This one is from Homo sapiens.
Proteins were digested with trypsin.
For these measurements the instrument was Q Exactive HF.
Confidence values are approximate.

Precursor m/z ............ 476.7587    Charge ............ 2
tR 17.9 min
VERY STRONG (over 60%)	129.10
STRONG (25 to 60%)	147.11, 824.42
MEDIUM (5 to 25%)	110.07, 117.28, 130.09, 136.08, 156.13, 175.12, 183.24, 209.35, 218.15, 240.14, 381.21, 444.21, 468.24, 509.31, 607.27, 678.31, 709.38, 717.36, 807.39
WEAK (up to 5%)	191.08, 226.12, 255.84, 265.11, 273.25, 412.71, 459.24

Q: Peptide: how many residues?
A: 8 residues long.

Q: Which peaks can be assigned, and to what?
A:
129.10  y1-H2O
824.42  y7
147.11  y1
468.24  precursor-NH3²⁺
130.09  y1-NH3
709.38  y6
218.15  y2
509.31  y4
136.08  Y immonium
381.21  y3
444.21  b4
717.36  b6-H2O
807.39  y7-NH3
226.12  b2-H2O
412.71  y7²⁺

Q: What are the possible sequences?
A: KDAEKYAK
Certainty: very strong

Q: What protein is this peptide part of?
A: Heat shock protein 75 kDa, mitochondrial (TRAP1, Q12931), residues 432 to 439.

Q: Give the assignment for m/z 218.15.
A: That's y2 at m/z 218.15, in other words the last 2 residues (AK), charge 1+.

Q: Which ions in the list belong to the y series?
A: y1, y2, y3, y4, y6 and y7.